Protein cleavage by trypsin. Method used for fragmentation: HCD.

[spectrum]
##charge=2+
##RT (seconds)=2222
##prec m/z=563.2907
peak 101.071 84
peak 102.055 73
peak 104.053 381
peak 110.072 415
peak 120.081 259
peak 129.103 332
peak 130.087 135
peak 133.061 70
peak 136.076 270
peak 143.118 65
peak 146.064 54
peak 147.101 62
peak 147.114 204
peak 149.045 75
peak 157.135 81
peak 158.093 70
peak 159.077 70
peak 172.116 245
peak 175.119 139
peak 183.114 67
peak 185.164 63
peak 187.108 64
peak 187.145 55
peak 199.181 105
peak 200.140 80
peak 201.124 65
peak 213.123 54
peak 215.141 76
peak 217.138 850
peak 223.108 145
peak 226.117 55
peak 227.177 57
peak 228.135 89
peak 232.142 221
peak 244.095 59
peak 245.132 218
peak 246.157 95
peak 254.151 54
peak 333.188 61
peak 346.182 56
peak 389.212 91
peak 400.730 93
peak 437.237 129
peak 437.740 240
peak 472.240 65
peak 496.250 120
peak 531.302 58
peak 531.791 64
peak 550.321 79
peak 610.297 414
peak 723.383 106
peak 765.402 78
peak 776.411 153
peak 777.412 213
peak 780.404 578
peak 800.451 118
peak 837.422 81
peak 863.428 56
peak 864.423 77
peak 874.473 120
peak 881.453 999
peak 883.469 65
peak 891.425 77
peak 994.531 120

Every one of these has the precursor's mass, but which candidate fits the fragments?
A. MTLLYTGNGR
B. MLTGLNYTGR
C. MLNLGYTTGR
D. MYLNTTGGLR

The answer is B, MLTGLNYTGR. b and y ions that find a matching peak: 6 for A, 11 for B, 6 for C and 2 for D.

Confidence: very high
Peaks accounted for: Imm-M 104.053, Imm-Y 136.076, y1-NH3 158.093, internal TG 159.077, y1 175.119, internal LT-CO 187.145, internal LN-CO 200.140, internal LT 215.141, a2 217.138, internal LN 228.135, y2 232.142, b2 245.132, y3 333.188, b3 346.182, y4 496.250, y5 610.297, y6 723.383, y7 780.404, y8-NH3 864.423, y8 881.453, y9 994.531